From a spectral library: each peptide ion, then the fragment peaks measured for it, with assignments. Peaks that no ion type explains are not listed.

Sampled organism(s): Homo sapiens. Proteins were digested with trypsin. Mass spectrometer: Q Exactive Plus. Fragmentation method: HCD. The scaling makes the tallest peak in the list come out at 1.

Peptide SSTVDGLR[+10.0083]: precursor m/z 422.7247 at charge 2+
757.410=0.103 [y7]
670.376=0.707 [y6]
569.329=0.681 [y5]
470.259=1.000 [y4]
357.179=0.108 [b4-H2O]
355.234=0.712 [y3]
258.109=0.372 [b3-H2O]
185.127=0.205 [y1]
175.071=0.308 [b2]
157.061=0.058 [b2-H2O]
147.077=0.491 [a2]
Est. probability: 99%

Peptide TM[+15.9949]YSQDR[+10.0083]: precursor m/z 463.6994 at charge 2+
678.308=1.000 [y5]
660.298=0.085 [y5-H2O]
515.245=0.387 [y4]
431.702=0.104 [precursor-CH4SO 2+]
428.207=0.085 [y3]
249.091=0.145 [b2]
185.128=0.273 [y1]
185.093=0.168 [b2-CH4SO]
136.076=0.221 [imm Y]
Est. probability: 99%